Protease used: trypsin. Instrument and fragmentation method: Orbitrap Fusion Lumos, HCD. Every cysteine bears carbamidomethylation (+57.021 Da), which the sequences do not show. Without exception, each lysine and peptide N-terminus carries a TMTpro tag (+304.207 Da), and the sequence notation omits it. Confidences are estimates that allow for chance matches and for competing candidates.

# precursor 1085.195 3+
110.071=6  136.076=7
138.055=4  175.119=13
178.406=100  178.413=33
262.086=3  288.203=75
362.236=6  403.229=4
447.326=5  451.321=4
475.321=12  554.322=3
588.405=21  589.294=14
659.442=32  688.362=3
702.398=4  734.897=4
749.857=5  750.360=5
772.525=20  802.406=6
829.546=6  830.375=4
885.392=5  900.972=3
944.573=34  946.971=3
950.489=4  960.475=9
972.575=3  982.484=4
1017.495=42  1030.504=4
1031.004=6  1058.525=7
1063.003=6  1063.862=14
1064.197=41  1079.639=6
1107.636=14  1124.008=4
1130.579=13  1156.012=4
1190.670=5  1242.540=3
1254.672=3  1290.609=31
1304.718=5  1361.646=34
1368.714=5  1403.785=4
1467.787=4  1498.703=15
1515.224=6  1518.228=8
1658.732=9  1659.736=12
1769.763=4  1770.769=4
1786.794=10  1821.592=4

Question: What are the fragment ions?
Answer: y1+ 175.12, y2+ 288.20, y3+ 403.23, y5+ 589.29, y6+ 688.36, y7+ 802.41, y9+ 960.48, y10+ 1017.50, y11+ 1130.58, y12+ 1290.61, y13+ 1361.65, y14+ 1498.70, y14++ 749.86, y15+ 1658.73, y16+ 1786.79, b1+ 362.24, b2+ 475.32, b3+ 588.41, b4+ 659.44, b5+ 772.53, b6+ 829.55, b7+ 944.57, b8+ 1107.64, b9+ 1254.67, b10+ 1368.71, b11+ 1467.79, b14++ 946.97, b15++ 982.48, y16-NH3+ 1769.76, y16-NH3++ 885.39, b9-CH4SO+ 1190.67, b10-CH4SO+ 1304.72, b11-CH4SO+ 1403.79, a2+ 447.33, a8+ 1079.64, p-CH4SO+++ 1063.86, M(+15.99)N internal 262.09, imm(H) 110.07, imm(Y) 136.08, y14++ M+1 750.36, p-CH4SO+++ M+1 1064.20, y15+ M+1 1659.74, y16-NH3+ M+1 1770.77

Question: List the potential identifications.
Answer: GLLALGDYM(+15.99)NVQCHACIGGTNVGEDIR - 99%